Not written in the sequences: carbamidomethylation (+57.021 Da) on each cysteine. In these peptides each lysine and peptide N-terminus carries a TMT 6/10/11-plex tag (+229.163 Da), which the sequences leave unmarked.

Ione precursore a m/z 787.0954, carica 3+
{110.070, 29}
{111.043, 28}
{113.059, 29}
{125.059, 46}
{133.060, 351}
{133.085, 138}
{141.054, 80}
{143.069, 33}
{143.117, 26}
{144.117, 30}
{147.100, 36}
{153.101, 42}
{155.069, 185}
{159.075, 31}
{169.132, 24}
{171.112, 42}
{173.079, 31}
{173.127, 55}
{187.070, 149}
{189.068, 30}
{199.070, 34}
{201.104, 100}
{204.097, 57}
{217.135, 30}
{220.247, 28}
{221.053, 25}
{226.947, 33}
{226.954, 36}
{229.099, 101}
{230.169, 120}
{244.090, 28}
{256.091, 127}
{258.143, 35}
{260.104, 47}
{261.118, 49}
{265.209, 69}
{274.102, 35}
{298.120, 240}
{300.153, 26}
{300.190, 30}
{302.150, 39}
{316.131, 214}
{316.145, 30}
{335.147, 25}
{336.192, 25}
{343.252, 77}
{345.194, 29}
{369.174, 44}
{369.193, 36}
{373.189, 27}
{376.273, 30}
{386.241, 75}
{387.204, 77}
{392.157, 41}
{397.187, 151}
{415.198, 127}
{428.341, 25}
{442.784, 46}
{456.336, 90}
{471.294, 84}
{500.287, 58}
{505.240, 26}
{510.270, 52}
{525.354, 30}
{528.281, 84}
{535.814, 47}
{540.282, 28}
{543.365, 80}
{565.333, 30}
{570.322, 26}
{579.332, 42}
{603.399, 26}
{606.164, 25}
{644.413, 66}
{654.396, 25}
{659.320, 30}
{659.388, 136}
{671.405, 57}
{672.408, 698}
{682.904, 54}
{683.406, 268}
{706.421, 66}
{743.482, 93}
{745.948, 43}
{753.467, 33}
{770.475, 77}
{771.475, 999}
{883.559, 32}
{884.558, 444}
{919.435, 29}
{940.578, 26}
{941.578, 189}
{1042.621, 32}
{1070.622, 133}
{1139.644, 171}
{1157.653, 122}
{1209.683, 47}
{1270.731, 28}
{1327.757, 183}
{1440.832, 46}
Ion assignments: y1+ +N at 133.060 | y2+ +A at 204.097 | y3+ +G at 261.118 | y4+ +M at 392.157 | y5+ +L at 505.240 | y9+ at 919.435 | b1+ +L at 343.252 | b2+ +I at 456.336 | b3+ +S at 543.365 | b4+ +E at 672.408 | b5+ +V at 771.475 | b6+ +I at 884.558 | b7+ +G at 941.578 | b8+ +E at 1070.622 | b9+ +S at 1157.653 | b10+ +L at 1270.731 | b11+ +G at 1327.757 | b12+ +I at 1440.832 | y2-NH3+ at 187.070 | y3-NH3+ at 244.090 | b3-H2O+ at 525.354 | b4-H2O+ at 654.396 | b5-H2O+ at 753.467 | b9-H2O+ at 1139.644 | a2+ at 428.341 | a4+ at 644.413 | a5+ at 743.482 | a8+ at 1042.621 | int. IG-CO at 143.117 | int. IG at 171.112 | int. MG at 189.068 | int. PM-CO at 201.104 | int. PM at 229.099 | int. GES-H2O at 256.091 | int. SLG at 258.143 | int. MGA at 260.104 | int. GES at 274.102 | int. PMS-H2O at 298.120 | int. IGE at 300.153 | int. SVL at 300.190 | int. LMG at 302.150 | int. PMS at 316.131 | int. SEV at 316.145 | int. LMGA at 373.189 | int. PMSV at 415.198 | int. PMSVL at 528.281 | int. PMSVLM at 659.320 | intact tag at 230.169
Assignment: LISEVIGESLGIPMSVLMGAN (99%)
Modifications: only the fixed ones | Molecular formula: C101[13C]4H180N23[15N]O32S2 | Calculated monoisotopic mass: 2358.2741 Da | Intensity explained: 67% | Backbone bonds with an ion: 17 of 20 | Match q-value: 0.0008 | Measured neutral mass: 2358.264 Da | Specificity: one end was not made by the enzyme

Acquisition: Enzyme used for proteolysis: trypsin. Fragmentation = HCD.